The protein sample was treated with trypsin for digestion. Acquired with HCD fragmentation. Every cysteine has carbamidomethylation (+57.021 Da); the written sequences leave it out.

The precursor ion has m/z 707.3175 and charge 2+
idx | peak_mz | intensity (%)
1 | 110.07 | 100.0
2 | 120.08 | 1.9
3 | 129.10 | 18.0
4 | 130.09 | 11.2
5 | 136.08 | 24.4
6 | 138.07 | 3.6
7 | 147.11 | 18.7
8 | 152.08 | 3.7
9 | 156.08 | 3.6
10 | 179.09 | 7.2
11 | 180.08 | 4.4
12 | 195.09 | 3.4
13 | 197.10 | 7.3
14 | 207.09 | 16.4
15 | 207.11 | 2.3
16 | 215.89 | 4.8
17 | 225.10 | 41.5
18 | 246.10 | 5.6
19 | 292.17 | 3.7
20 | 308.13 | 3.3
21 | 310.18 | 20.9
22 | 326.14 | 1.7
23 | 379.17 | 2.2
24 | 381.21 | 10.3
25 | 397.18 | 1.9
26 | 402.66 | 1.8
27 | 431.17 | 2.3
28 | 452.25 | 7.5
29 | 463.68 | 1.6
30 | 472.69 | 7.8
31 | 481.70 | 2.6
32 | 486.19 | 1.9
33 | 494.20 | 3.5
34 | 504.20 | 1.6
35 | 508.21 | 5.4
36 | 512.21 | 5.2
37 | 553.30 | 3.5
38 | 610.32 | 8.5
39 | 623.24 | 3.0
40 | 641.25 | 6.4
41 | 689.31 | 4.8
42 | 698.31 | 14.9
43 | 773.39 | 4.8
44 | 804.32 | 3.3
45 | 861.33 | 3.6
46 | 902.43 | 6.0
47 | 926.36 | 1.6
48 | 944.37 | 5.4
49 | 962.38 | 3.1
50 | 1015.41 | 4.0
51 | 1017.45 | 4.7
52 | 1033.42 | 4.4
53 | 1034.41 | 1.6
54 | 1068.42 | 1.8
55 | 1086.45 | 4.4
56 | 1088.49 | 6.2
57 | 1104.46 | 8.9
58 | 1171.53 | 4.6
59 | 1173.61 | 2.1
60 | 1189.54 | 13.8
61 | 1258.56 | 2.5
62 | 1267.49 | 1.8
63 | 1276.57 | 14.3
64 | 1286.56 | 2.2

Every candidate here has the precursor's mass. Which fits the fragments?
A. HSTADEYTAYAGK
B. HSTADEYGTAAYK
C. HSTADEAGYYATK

Choice B (HSTADEYGTAAYK). Ion types: b and y; matched: 15 for A, 24 for B and 12 for C.

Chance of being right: 0.99
Peak annotations: [(147.11, "y1"), (310.18, "y2"), (381.21, "y3"), (452.25, "y4"), (553.30, "y5"), (610.32, "y6"), (902.43, "y8"), (1017.45, "y9"), (1088.49, "y10"), (1189.54, "y11"), (1276.57, "y12"), (225.10, "b2"), (326.14, "b3"), (397.18, "b4"), (512.21, "b5"), (641.25, "b6"), (804.32, "b7"), (402.66, "b7 2+"), (861.33, "b8"), (431.17, "b8 2+"), (962.38, "b9"), (481.70, "b9 2+"), (1033.42, "b10"), (1104.46, "b11"), (129.10, "y1-H2O"), (130.09, "y1-NH3"), (292.17, "y2-H2O"), (1171.53, "y11-H2O"), (1258.56, "y12-H2O"), (207.09, "b2-H2O"), (308.13, "b3-H2O"), (379.17, "b4-H2O"), (494.20, "b5-H2O"), (623.24, "b6-H2O"), (944.37, "b9-H2O"), (472.69, "b9-H2O 2+"), (1015.41, "b10-H2O"), (508.21, "b10-H2O 2+"), (1086.45, "b11-H2O"), (197.10, "a2"), (698.31, "p-H2O 2+"), (110.07, "immonium H"), (136.08, "immonium Y")]